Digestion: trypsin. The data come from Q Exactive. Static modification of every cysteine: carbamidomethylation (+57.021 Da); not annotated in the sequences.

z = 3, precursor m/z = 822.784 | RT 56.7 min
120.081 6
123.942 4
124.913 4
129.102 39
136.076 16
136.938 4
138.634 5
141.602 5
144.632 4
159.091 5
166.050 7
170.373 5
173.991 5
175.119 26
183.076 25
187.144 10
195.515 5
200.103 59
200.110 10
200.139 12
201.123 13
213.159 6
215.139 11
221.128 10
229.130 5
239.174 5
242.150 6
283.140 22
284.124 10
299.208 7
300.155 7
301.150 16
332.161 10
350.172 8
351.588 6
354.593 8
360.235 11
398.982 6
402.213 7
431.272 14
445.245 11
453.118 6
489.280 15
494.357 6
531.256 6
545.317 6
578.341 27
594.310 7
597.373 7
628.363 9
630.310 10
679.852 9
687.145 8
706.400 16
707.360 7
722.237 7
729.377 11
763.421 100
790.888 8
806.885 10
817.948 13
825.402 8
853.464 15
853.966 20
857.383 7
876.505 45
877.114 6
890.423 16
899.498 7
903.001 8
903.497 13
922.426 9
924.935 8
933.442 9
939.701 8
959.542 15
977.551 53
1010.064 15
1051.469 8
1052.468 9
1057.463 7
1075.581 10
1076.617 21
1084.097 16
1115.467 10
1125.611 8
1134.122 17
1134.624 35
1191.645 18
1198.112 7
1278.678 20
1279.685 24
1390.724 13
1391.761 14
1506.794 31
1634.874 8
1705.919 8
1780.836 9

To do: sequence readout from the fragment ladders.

The precursor's neutral mass is 2465.330 Da, given m/z 822.784 and charge 3+.

Starting from water plus a proton (19.018), the y series reads from the C-terminus:
y1 175.119: +156.101 = R
y3 360.235: +185.116 = a gap consistent with G + K
y4 431.272: +71.037 = A
y5 578.341: +147.069 = F
y6 706.400: +128.059 = Q
y7 763.421: +57.021 = G
y8 876.505: +113.084 = L/I
y9 977.551: +101.046 = T
y10 1076.617: +99.066 = V
y11 1191.645: +115.028 = D
y12 1278.678: +87.033 = S
y13 1391.761: +113.083 = L/I
y14 1506.794: +115.033 = D
y15 1634.874: +128.080 = K
y16 1705.919: +71.045 = A
Interval from the last y ion to the full peptide (MH+): 760.42 = a gap, left open

With a proton (1.007) as the starting point, the b ladder from the N-terminus reads:
b2 200.103: +199.096 = a gap consistent with A + Q
b3 301.150: +101.047 = T
b? 1075.581: +774.431 = a gap, left open
b? 1390.724: +315.143 = a gap, left open

Between the cleavages of b 301.150 and y 1705.919, by the precursor mass: 460.28 = a gap, left open

So far the sequence reads <199.096>T<460.28>AKDLSDVTLGQFA<185.116>R, with masses in place of the unread parts. L stands for leucine or isoleucine, which have the same mass.

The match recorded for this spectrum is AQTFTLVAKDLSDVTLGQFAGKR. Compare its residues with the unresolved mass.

199.096: AQ, 199.096 by calculation
460.28: FTLV, 460.269 by calculation
185.116: GK, 185.116 by calculation
Peptide mass: 2465.328 Da (calculated).

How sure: 99%
Assigned peaks:
120.08 imm F
175.12 y1
183.08 b2-NH3
187.14 int TL-CO
200.10 b2
200.14 int AK
201.12 int LS
213.16 int LV
215.14 int TL
283.14 b3-H2O
284.12 b3-NH3
299.21 int VAK
301.15 b3
332.16 int TFT-H2O
350.17 int TFT
360.24 y3
431.27 y4
489.28 y9^2
531.26 b5-H2O
578.34 y5
706.40 y6
763.42 y7
817.95 y15^2
853.46 y16^2
853.97 y16^2 M+1
876.51 y8
903.00 y17^2
903.50 y17^2 M+1
959.54 y18^2
977.55 y9
1010.06 y19^2
1075.58 b10
1076.62 y10
1125.61 y21-NH3^2
1134.12 y21^2
1134.62 y21^2 M+1
1191.65 y11
1278.68 y12
1279.69 y12 M+1
1390.72 b13
1391.76 y13
1506.79 y14
1634.87 y15
1705.92 y16